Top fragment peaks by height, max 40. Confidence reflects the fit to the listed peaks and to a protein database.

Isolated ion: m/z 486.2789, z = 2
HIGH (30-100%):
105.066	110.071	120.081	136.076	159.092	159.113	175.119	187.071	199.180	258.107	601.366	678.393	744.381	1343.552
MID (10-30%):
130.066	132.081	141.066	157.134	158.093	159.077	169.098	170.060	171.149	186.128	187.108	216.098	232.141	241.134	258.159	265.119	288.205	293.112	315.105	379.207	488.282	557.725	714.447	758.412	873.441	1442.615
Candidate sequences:
#1 GEALIAELR (confidence 99%)
Mods: none | Molecular formula: C42H74N12O14 | Precursor error: -1.5 ppm | Share of listed intensity explained: 23% | Measured neutral mass: 970.543 Da
Annotated peaks: 175.119 = y1, 288.205 = y2, 488.282 = y4, 601.366 = y5, 714.447 = y6, 187.071 = b2, 258.107 = b3, 158.093 = y1-NH3, 159.077 = a2

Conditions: Proteins were digested with trypsin. Spectra from Orbitrap Fusion. Where isotope peaks gave a fragment's charge, it was converted to its singly charged m/z.